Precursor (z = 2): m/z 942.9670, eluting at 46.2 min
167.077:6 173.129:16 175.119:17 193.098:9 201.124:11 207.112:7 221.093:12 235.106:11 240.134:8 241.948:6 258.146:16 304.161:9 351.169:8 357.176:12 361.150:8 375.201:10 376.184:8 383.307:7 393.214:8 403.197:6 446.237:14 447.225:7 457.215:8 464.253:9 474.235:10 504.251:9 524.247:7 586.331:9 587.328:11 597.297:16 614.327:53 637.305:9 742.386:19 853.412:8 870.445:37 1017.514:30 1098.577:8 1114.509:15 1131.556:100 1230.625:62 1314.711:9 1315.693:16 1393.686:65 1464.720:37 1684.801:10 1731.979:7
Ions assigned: y1 +R (175.12); y2 +E (304.16); y3 +A (375.20); y4 +A (446.24); y6 +PA (614.33); y7 +Q (742.39); y8 +Q (870.45); y9 +F (1017.51); y10 +N (1131.56); y11 +V (1230.63); y12 +Y (1393.69); y13 +A (1464.72); y15 +GY (1684.80); b2 +SL (201.12); b3 +G (258.15); y6-NH3 (597.30); y8-NH3 (853.41); b3-H2O (240.13); b4-H2O (403.20); b5-H2O (474.24); b6-H2O (637.31); a2 (173.13); internal-GY-CO (193.10); internal-YA-CO (207.11); internal-GY (221.09); internal-YA (235.11)
Hits: {"SLGYAYVNFQQPAAAER": "99%"}
PTMs: none
Chemical formula: C85H125N23O26
Share of listed intensity explained: 77%
Bond coverage: 14 of 16
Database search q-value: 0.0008

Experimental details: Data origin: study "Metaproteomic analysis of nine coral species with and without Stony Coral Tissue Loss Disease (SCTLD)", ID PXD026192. The sample: organism: Pseudodiploria strigosa; material: coral nubbin (tissue with skeleton). Proteins were proteolysed with trypsin. Data were collected on Orbitrap Fusion Lumos.